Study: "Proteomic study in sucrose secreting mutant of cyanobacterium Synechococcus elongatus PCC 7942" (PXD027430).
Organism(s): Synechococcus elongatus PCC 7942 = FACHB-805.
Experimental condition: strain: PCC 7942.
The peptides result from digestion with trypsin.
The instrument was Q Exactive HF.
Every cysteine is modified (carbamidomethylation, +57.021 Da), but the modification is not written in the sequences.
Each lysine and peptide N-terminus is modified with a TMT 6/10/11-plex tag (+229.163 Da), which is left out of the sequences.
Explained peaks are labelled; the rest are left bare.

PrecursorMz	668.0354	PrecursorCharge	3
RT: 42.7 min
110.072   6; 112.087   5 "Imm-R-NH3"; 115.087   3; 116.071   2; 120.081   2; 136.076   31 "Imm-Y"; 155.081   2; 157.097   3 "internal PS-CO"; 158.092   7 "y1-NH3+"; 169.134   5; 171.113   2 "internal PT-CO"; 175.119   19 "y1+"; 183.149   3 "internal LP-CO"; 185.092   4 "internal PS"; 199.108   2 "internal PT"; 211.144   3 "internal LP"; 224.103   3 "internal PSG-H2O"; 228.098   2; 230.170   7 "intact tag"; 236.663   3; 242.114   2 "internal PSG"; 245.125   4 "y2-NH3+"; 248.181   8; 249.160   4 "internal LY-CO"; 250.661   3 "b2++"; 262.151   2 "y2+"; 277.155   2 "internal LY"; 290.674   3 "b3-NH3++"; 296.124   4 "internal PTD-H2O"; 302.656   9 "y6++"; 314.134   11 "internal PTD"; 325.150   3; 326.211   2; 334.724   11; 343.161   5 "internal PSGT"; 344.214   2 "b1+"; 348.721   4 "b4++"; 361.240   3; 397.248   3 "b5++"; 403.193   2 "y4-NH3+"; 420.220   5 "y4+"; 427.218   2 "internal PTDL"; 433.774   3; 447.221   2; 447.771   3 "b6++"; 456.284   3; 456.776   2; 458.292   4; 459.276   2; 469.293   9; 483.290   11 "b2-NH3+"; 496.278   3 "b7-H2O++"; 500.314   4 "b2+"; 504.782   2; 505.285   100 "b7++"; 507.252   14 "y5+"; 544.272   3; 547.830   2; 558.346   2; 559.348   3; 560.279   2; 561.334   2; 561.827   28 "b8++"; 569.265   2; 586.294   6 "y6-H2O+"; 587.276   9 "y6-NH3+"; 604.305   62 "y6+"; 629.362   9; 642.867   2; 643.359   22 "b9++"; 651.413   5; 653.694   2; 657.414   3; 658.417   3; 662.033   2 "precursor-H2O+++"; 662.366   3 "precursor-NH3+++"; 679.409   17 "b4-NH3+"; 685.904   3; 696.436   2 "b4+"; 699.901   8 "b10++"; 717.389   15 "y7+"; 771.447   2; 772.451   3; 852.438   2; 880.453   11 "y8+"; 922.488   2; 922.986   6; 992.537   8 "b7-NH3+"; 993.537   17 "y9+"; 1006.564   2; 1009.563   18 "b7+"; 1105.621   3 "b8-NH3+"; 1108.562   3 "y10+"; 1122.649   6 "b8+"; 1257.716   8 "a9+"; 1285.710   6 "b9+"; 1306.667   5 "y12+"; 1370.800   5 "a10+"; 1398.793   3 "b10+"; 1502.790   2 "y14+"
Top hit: NRPVPTDLYLPSGTSR (99%)
Chemical formula: C85[13C]4H145N24[15N]O27
Monoisotopic mass: 2001.0846 Da
Precursor mass error: -0.1 ppm
Bonds covered: 13 of 15
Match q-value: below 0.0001
Protein: DUF1400 domain-containing protein (Synpcc7942_0391, Q31R96)
Observed mass: 2001.084 Da
Residues whose order the peaks leave open: P3-V4, G13-T14